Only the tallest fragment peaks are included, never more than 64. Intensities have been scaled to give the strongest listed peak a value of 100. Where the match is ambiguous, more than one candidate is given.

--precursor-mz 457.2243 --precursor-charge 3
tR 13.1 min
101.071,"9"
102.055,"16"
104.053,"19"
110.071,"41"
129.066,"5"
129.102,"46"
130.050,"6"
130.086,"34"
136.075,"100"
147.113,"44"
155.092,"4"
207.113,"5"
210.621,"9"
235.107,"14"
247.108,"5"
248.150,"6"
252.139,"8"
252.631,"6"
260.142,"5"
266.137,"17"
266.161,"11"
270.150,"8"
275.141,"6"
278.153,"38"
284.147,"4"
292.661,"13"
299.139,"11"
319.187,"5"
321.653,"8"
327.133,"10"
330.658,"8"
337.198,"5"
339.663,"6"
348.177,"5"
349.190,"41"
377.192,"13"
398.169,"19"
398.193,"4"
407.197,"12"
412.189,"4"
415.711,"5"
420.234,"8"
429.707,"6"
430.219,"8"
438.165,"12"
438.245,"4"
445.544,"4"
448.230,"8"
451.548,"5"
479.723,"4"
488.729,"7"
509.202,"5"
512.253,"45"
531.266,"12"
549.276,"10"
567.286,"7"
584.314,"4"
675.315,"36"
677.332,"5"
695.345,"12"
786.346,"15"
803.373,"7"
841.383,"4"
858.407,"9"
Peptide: HKATEQYYAMK
Chance of being right: 99%
Calculated monoisotopic mass: 1368.6496 Da; Precursor mass error: +1.1 ppm; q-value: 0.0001; Organism: Homo sapiens; Precursor neutral mass: 1368.651 Da
Explained peaks:
101.071,"9" [imm Q]
102.055,"16" [imm E]
104.053,"19" [imm M]
110.071,"41" [imm H]
129.066,"5" [n/a]
129.102,"46" [y1-H2O]
130.050,"6" [n/a]
130.086,"34" [y1-NH3]
136.075,"100" [imm Y]
147.113,"44" [y1]
155.092,"4" [n/a]
207.113,"5" [YA-CO internal]
210.621,"9" [b4-H2O 2+]
235.107,"14" [YA internal]
247.108,"5" [n/a]
248.150,"6" [b2-H2O]
252.139,"8" [n/a]
252.631,"6" [n/a]
260.142,"5" [y2-H2O]
266.137,"17" [n/a]
266.161,"11" [b2]
270.150,"8" [n/a]
275.141,"6" [b5-H2O 2+]
278.153,"38" [y2]
284.147,"4" [b5 2+]
292.661,"13" [n/a]
299.139,"11" [YY-CO internal]
319.187,"5" [b3-H2O]
321.653,"8" [n/a]
327.133,"10" [YY internal]
330.658,"8" [n/a]
337.198,"5" [b3]
339.663,"6" [b6-NH3 2+]
348.177,"5" [b6 2+]
349.190,"41" [y3]
377.192,"13" [n/a]
398.169,"19" [YYA internal]
398.193,"4" [n/a]
407.197,"12" [n/a]
412.189,"4" [n/a]
415.711,"5" [n/a]
420.234,"8" [b4-H2O]
429.707,"6" [b7 2+]
430.219,"8" [n/a]
438.165,"12" [n/a]
438.245,"4" [b4]
445.544,"4" [n/a]
448.230,"8" [n/a]
451.548,"5" [parent-NH3 3+]
479.723,"4" [n/a]
488.729,"7" [n/a]
509.202,"5" [n/a]
512.253,"45" [y4]
531.266,"12" [n/a]
549.276,"10" [b5-H2O]
567.286,"7" [b5]
584.314,"4" [n/a]
675.315,"36" [y5]
677.332,"5" [b6-H2O]
695.345,"12" [b6]
786.346,"15" [y6-NH3]
803.373,"7" [y6]
841.383,"4" [b7-NH3]
858.407,"9" [b7]

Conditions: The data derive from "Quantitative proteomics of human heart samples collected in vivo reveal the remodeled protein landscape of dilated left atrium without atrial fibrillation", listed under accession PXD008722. The material is from Homo sapiens. Conditions of this sample: material: right atrium biopsy; clinical group: mitral valve regurgitation; fraction: 4. Proteins were proteolysed with trypsin. MS2 spectra: HCD, acquired on Q Exactive.